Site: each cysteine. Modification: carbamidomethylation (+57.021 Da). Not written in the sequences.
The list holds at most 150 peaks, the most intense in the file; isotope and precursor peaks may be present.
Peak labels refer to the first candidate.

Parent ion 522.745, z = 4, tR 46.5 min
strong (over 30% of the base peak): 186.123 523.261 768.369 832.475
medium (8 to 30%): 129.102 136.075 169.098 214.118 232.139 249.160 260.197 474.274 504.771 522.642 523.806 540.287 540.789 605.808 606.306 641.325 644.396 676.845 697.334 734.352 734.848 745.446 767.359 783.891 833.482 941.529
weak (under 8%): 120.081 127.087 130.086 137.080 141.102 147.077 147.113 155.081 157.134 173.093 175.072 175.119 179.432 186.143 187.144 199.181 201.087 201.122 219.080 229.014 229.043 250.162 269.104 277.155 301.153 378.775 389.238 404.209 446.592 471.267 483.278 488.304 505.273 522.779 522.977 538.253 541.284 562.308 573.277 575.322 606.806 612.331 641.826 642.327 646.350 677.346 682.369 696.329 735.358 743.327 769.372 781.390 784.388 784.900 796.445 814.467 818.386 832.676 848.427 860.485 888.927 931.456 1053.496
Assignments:
147.077 a2
175.072 b2
175.119 y1
232.139 y2
404.209 y11³⁺
504.771 y9²⁺
505.273 y9²⁺ 13C
540.287 y10²⁺
540.789 y10²⁺ 13C
605.808 y11²⁺
606.306 y11²⁺ 13C
606.806 y11²⁺ 13C2
641.325 y12²⁺
641.826 y12²⁺ 13C
642.327 y12²⁺ 13C2
676.845 y13²⁺
677.346 y13²⁺ 13C
734.352 y14²⁺
734.848 y14²⁺ 13C
781.390 y7
783.891 y15²⁺
784.388 y15²⁺ 13C
848.427 y16²⁺
Interpretation: SSM(ox)AEVDAAMAARPHSIDGR (0.99)
Modifications: oxidation on M3
Calculated mass: 2086.9524 Da
Explained intensity: 24%
Bond coverage: 12 of 19
Residues the ladder does not order: M3-A4, A12-R13, P14-D18

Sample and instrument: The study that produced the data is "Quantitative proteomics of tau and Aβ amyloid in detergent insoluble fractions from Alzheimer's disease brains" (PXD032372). Biological source: Homo sapiens. Recorded for this sample: material: frontal cortex; clinical group: Alzheimer's disease. Peptides were produced with trypsin as the protease. Acquired on Orbitrap Eclipse with HCD.